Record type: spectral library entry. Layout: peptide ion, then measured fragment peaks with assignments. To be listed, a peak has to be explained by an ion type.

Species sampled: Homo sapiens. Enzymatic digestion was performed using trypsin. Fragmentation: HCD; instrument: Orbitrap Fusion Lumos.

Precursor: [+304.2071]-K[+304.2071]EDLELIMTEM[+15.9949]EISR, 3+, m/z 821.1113
175.1183 6 y1
245.1239 2 y2-NH3
262.1502 3 y2
305.2132 3 whole tag
369.2611 3 b1 2+
375.2340 5 y3
433.7824 5 b2 2+
491.2962 37 b3 2+
504.2768 3 y4
547.8382 7 b4 2+
587.3141 7 y5-CH4SO
612.3596 31 b5 2+
651.3116 3 y5
668.9015 31 b6 2+
716.3564 4 y6-CH4SO
725.4437 25 b7 2+
780.3555 2 y6
790.9636 10 b8 2+
799.7771 100 prec-CH4SO 3+
815.1062 3 prec-H2O 3+
817.4036 8 y7-CH4SO
832.4806 4 b9-H2O 2+
841.4872 4 b9 2+
881.4023 4 y7
897.0042 3 b10-H2O 2+
906.0097 3 b10 2+
948.4441 19 y8-CH4SO
981.5887 1 b3
1012.4418 8 y8
1061.5267 11 y9-CH4SO
1125.5264 6 y9
1174.6117 10 y10-CH4SO
1223.7136 3 b5
1238.6102 4 y10
1303.6552 6 y11-CH4SO
1336.7999 2 b6
1367.6531 2 y11
1416.7393 16 y12-CH4SO
1480.7311 5 y12
1531.7660 4 y13-CH4SO
1660.8077 3 y14-CH4SO
1724.7992 1 y14
Posterior probability: 99%

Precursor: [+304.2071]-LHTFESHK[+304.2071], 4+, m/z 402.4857
110.0714 100 imm. H
120.0809 9 imm. F
197.1031 5 internal-SH-CO
221.1283 19 internal-TF-CO
225.0980 6 internal-SH
239.1137 4 internal-HT
249.1233 5 internal-TF
277.1182 2 internal-FE
278.1824 12 b2 2+
294.6931 13 y2 2+
305.2144 26 whole tag
319.7010 12 b3-H2O 2+
328.7063 10 b3 2+
336.1300 2 internal-ESH-H2O
338.2092 6 y3 2+
354.1407 2 internal-ESH
378.1656 1 internal-TFE
390.3037 21 a1
393.2353 3 b4-H2O 2+
393.7256 3 y4-H2O 2+
418.2987 56 b1
451.3200 39 y1
457.7565 5 b5-H2O 2+
466.7620 2 b5 2+
476.2649 2 y5 2+
501.2726 3 b6-H2O 2+
515.2242 1 internal-HTFE
526.7882 2 y6 2+
527.3627 3 a2
555.3574 7 b2
588.3788 6 y2
638.3942 1 b3-H2O
656.4043 2 b3
675.4106 4 y3
804.4535 2 y4
Posterior probability: 99%

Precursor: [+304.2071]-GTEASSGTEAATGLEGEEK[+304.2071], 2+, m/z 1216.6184
305.2137 29 whole tag
362.2357 19 b1
451.3200 71 y1
463.2834 23 b2
562.3526 8 y2-H2O
564.3309 12 a3
580.3624 53 y2
592.3265 72 b3
635.3691 14 a4
663.3630 62 b4
709.4044 18 y3
722.4011 10 a5
732.3826 6 b5-H2O
748.4158 5 y4-H2O
750.3956 50 b5
766.4269 100 y4
809.4316 7 a6
819.4164 16 b6-H2O
837.4269 33 b6
877.4597 13 y5-H2O
894.4487 28 b7
895.4687 61 y5
967.5021 7 a8
977.4855 5 b8-H2O
995.4968 34 b8
1008.5528 24 y6
1047.5610 5 y7-H2O
1065.5745 88 y7
1096.5447 9 a9
1106.5303 11 b9-H2O
1124.5388 78 b9
1148.6124 8 y8-H2O
1166.6218 78 y8
1195.5759 74 b10
1207.6113 93 prec-H2O 2+
1219.6505 7 y9-H2O
1237.6606 54 y9
1248.5981 6 b11-H2O
1266.6139 57 b11
1308.6976 49 y10
1349.6503 10 b12-H2O
1367.6619 35 b12
1406.6775 7 b13-H2O
1424.6853 16 b13
1437.7410 17 y11
1537.7703 19 b14
1595.8101 24 y13
1648.7960 6 b15-H2O
1666.8099 23 b15
1682.8413 20 y14
1723.8191 5 b16
1769.8707 13 y15
1840.9023 6 y16
1852.8718 7 b17
1969.9536 6 y17
Posterior probability: 99%

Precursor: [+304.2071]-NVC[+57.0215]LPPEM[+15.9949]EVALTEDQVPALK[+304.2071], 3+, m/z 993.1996
203.1020 2 internal-TE-CO
231.0968 3 internal-TE
244.0921 3 internal-DQ
277.0847 3 internal-EM[+15.9949]
305.2139 2 whole tag
324.1546 4 internal-PPE
346.1235 2 internal-TED
366.7499 3 y4 2+
419.2573 5 b1
451.3196 21 y1
471.1900 7 internal-PPEM[+15.9949]
474.1825 3 internal-TEDQ
490.3312 2 a2
503.1796 2 internal-PEM[+15.9949]E
518.3254 7 b2
564.4036 11 y2
600.2323 24 internal-PPEM[+15.9949]E
635.4409 6 y3
650.3612 2 a3
678.3559 22 b3
699.3009 12 internal-PPEM[+15.9949]EV
714.4833 2 y4-H2O
732.4933 99 y4
763.4448 9 a4
791.4399 100 b4
831.5618 7 y5
888.4923 5 b5
942.5938 2 y6-NH3
959.6200 2 y6
1074.6479 3 y7
1114.5879 7 b7
1203.6888 2 y8
1261.6233 2 b8
1304.7375 2 y9
1390.6667 3 b9
1489.7361 3 b10
1490.7365 3 b10 isotope
1560.7710 3 b11
Posterior probability: 99%

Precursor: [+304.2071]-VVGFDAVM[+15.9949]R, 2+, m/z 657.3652
175.1189 6 y1
305.1276 1 y2-NH3
305.2144 2 whole tag
376.2882 4 a1
404.2831 10 b1
428.2615 18 y4-CH4SO
475.3573 1 a2
492.2599 6 y4
503.3514 5 b2
560.3736 2 b3
625.3648 100 prec-CH4SO 2+
648.3591 1 prec-H2O 2+
679.4459 2 a4
707.4413 2 b4
747.3780 4 y7-CH4SO
794.4731 2 a5
822.4681 13 b5
846.4461 8 y8-CH4SO
893.5052 8 b6
910.4437 1 y8
964.5784 6 a7
992.5731 4 b7
1121.5931 1 b8-H2O
1122.5962 1 b8-H2O isotope
Posterior probability: 99%

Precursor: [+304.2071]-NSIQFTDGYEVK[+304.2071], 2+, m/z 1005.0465
305.2142 17 whole tag
419.2576 36 b1
451.3201 90 y1
478.2957 11 a2
506.2894 50 b2
550.3888 39 y2
591.3786 28 a3
601.3619 11 b3-H2O
619.3737 57 b3
679.4305 32 y3
719.4370 9 a4
747.4318 74 b4
842.4951 9 y4
866.5040 14 a5
894.5001 38 b5
899.5149 100 y5
995.5489 20 b6
1014.5416 29 y6
1110.5737 91 b7
1115.5892 41 y7
1167.5951 23 b8
1262.6582 46 y8
1302.6633 16 a9
1330.6581 24 b9
1373.6926 10 y9-NH3
1390.7162 21 y9
1459.7017 41 b10
1558.7719 19 b11
Posterior probability: 99%